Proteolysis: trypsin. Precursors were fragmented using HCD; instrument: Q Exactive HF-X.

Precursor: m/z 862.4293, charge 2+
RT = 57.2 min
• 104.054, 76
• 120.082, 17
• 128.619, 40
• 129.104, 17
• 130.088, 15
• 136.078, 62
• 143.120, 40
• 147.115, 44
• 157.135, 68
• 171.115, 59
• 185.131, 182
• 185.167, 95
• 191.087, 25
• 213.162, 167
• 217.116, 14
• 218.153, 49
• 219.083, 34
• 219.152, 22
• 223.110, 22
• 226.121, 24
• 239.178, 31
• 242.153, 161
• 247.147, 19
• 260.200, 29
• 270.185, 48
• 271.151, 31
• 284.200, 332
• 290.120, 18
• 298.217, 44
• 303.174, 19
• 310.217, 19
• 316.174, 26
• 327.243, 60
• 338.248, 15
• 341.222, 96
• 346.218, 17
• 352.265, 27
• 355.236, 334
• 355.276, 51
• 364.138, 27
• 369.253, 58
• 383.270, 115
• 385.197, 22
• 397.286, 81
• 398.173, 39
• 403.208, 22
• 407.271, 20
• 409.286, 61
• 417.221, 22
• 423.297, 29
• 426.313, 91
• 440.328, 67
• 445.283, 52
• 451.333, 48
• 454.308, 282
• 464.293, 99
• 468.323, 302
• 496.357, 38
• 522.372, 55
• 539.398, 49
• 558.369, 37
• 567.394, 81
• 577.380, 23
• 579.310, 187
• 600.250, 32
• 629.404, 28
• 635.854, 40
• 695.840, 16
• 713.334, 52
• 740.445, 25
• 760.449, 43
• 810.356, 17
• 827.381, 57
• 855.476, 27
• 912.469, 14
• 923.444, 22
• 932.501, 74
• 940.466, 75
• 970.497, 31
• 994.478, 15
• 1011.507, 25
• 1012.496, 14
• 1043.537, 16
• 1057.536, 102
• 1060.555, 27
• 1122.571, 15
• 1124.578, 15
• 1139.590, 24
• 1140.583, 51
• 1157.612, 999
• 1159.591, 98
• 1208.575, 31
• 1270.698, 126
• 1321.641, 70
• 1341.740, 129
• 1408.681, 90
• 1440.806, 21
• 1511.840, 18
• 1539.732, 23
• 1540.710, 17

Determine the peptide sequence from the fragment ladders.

The precursor's neutral mass is 1722.844 Da, given m/z 862.4293 and charge 2+.

Reading from the C-terminal end, the y series starts at water plus a proton (19.018):
y1 147.115: +128.097 = K
y2 260.200: +113.085 = L/I
y3 407.271: +147.071 = F
y4 464.293: +57.022 = G
y5 577.380: +113.087 = L/I
y6 740.445: +163.065 = Y
y7 855.476: +115.031 = D
y8 970.497: +115.021 = D
y9 1057.536: +87.039 = S
y11 1321.641: +264.105 = maybe T + Y; order not shown
y12 1408.681: +87.040 = S
y13 1539.732: +131.051 = M
MH+ minus the last y ion: 184.12 = maybe A + L/I; order not shown

Starting from a proton (1.007), the b series reads from the N-terminus:
b2 185.131: +184.124 = maybe A + L/I; order not shown
b3 316.174: +131.043 = M
b4 403.208: +87.034 = S

Putting the steps together: (184.124 Da)MS(264.105 Da)SDDYLGFLK. This is not a full sequence. L stands for leucine or isoleucine, which have the same mass.

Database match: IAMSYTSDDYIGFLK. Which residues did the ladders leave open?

184.124: IA, 184.121 by calculation
264.105: YT, 264.111 by calculation
Its calculated mass is 1722.817 Da, and the precursor gives 1722.844.

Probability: 0.99
Fragment annotation: imm(M) = 104.054, imm(F) = 120.082, y1-H2O = 129.104, y1-NH3 = 130.088, imm(Y) = 136.078, y1 = 147.115, a2 = 157.135, b2 = 185.131, y2 = 260.200, b3 = 316.174, b4-H2O = 385.197, b4 = 403.208, y3 = 407.271, y4 = 464.293, y5 = 577.380, y12-H2O^2 = 695.840, y6 = 740.445, y7 = 855.476, y8 = 970.497, y9 = 1057.536, y10-H2O = 1140.583, y11 = 1321.641, y12 = 1408.681, y13 = 1539.732
Probably mixed in: LVAVALPQGDMALNIAK (2+, m/z 862.50): b2 = 213.162, y2 = 218.153, b3 = 284.200, b4 = 383.270, y4 = 445.283, b5 = 454.308, y5 = 558.369, b6 = 567.394, y6 = 629.404, y7 = 760.449, y9 = 932.501, y10 = 1060.555, y11 = 1157.612, y12 = 1270.698, y13 = 1341.740, y14 = 1440.806, y15 = 1511.840